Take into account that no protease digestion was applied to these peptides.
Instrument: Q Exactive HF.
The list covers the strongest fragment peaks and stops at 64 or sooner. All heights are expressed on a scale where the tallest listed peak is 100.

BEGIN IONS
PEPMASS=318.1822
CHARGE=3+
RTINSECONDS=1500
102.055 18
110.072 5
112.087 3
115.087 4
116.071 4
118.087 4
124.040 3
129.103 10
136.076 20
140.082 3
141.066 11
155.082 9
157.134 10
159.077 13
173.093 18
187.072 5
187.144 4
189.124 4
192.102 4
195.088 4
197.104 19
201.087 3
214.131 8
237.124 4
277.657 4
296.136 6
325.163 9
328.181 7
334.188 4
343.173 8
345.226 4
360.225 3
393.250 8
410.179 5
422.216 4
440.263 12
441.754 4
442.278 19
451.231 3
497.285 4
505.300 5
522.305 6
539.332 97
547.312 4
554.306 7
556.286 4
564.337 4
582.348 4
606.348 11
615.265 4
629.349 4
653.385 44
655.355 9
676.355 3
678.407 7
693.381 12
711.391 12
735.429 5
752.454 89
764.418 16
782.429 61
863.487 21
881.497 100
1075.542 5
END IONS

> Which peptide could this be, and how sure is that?
AEGRPPRAV - 99%

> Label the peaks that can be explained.
y8 = 881.497 | y5 = 539.332 | y7 = 752.454 | y8-H2O = 863.487 | y4 = 442.278 | a2 = 173.093 | immonium E = 102.055 | b7 = 764.418 | int(EG-CO) = 159.077 | int(EGR-H2O) = 325.163 | int(GR) = 214.131 | int(EGR) = 343.173 | y6-NH3 = 678.407 | y5-NH3 = 522.305 | y7-NH3 = 735.429 | int(EG) = 187.072 | y1 = 118.087 | y2 = 189.124 | y3 = 345.226 | immonium R-NH3 = 112.087 | b2 = 201.087

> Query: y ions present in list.
y1, y2, y3, y4, y5, y7 and y8.

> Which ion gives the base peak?
Ion y8 is the peak at m/z 881.497: the last 8 residues (EGRPPRAV), charge 1+.

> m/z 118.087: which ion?
Identity of m/z 118.087: y1 - the last residue (V), charge 1+.

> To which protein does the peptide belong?
Rho guanine nucleotide exchange factor 40 (ARHGEF40, Q8TER5), residues 1027 to 1035.